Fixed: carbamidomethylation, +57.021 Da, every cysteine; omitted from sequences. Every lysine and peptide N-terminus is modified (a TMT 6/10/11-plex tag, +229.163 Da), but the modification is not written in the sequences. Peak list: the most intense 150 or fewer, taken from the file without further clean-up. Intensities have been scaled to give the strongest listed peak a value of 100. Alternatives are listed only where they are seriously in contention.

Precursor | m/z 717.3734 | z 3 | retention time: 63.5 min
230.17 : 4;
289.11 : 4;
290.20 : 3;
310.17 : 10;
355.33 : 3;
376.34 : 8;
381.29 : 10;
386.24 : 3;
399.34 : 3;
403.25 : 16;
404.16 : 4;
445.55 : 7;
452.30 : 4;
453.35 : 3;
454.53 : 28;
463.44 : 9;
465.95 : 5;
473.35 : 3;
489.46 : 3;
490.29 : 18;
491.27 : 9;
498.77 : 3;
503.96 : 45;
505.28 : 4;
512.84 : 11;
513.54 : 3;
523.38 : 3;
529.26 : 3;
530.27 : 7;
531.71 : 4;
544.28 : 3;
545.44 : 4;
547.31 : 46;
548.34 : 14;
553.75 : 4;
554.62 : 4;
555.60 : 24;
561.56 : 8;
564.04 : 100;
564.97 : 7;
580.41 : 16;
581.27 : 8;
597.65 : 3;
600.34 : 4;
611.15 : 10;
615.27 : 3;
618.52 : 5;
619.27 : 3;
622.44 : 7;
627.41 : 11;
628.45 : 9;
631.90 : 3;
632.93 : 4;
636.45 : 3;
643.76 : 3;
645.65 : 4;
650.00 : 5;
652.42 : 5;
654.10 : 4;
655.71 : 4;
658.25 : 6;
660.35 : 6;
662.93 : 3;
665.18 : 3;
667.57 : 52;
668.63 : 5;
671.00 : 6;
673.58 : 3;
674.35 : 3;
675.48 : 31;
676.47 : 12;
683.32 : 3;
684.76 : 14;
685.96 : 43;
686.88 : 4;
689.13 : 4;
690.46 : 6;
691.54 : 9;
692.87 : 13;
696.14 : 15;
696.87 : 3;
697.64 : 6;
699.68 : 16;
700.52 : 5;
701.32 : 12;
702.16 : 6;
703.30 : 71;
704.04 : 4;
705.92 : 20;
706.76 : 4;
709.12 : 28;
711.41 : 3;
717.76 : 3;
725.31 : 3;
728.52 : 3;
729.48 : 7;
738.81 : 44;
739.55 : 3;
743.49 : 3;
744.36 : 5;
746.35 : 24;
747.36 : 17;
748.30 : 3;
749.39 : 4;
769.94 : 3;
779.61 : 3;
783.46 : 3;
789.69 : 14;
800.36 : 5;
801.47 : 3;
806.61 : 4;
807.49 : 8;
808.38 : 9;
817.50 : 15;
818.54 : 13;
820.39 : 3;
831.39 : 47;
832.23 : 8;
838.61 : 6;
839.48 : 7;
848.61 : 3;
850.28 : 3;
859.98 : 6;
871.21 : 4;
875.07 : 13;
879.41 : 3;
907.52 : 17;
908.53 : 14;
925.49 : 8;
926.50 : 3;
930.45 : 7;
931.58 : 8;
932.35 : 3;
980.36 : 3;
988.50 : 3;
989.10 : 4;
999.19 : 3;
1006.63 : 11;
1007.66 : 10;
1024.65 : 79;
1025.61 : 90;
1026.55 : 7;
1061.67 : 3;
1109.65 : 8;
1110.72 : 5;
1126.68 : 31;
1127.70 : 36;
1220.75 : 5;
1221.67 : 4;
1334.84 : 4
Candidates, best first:
- QTYSESVPVIAAQGSNNR - almost certain
PTMs: only the fixed ones | Elemental formula: C88[13C]4H149N26[15N]O32 | Calculated mass: 2149.0966 Da | Explained intensity: 44% | Protein's organism: Homo sapiens
Fragment matches: 289.11 = y2, 403.25 = y3, 404.16 = y3 M+1, 463.44 = b6 2+, 490.29 = y4, 547.31 = y5, 548.34 = y5 M+1, 564.04 = y11 2+, 611.15 = b9 2+, 622.44 = b3, 667.57 = b10 2+, 675.48 = y6, 676.47 = y6 M+1, 691.54 = b4-H2O, 703.30 = b11 2+, 738.81 = b12 2+, 746.35 = y7, 817.50 = y8, 831.39 = b14 2+, 838.61 = b5, 907.52 = b6-H2O, 925.49 = b6, 926.50 = b6 M+1, 930.45 = y9, 931.58 = b16 2+, 1006.63 = b7-H2O, 1024.65 = b7, 1109.65 = y11-NH3, 1110.72 = y11-NH3 M+1, 1126.68 = y11, 1220.75 = b9, 1221.67 = b9 M+1

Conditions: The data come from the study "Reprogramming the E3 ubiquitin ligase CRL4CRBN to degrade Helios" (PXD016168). The sample derives from Homo sapiens. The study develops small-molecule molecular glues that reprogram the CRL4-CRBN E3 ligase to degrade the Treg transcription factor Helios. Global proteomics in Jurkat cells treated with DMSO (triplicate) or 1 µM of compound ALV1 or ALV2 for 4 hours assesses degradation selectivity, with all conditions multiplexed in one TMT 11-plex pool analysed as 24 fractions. Conditions of this sample: run type: fraction series; strain: Jurkat; material: cells; health: T-cell acute lymphoblastic leukemia cell line; time: 4 hours; tmt channels: vehicle (DMSO) x3, ALV1 1 µM, ALV2 1 µM; fraction: 16. Cleaved with trypsin. The mass spectrometer used was Orbitrap Fusion Lumos, with CID as the fragmentation method. Expect fragment mass errors of up to 0.5 m/z.